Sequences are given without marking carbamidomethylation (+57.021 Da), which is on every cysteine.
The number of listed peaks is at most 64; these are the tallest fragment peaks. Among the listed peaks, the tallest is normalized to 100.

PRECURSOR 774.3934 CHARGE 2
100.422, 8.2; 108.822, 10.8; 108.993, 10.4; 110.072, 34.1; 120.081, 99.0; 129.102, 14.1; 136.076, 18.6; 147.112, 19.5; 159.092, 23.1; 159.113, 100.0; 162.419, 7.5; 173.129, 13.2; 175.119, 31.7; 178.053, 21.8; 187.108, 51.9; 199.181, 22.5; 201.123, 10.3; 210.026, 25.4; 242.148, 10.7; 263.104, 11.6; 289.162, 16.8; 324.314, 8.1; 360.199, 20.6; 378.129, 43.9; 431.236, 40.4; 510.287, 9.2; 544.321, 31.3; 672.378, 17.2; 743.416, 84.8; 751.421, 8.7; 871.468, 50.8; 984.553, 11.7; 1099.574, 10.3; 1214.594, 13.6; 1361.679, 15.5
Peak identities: 175.119 y1 | 289.162 y2 | 360.199 y3 | 431.236 y4 | 544.321 y5 | 672.378 y6 | 743.416 y7 | 871.468 y8 | 984.553 y9 | 1099.574 y10 | 1214.594 y11 | 1361.679 y12 | 187.108 b2 | 159.113 a2 | 242.148 LQ internal | 263.104 FD internal | 378.129 FDD internal | 120.081 F immonium
Peptide: SVFDDLQAQLAANR (prob. 99%)
Mods: none; Chemical formula: C66H106N20O23; Theoretical neutral mass: 1546.7740 Da; Precursor error: -1.1 ppm; Matched intensity: 71%; Bonds covered: 12 of 13; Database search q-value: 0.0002; Observed mass: 1546.772 Da; Order not shown by the fragments: S1-V2

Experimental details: Digestion was done with trypsin. Acquired on Orbitrap Fusion. Note that fragments of known charge are reported as if singly charged.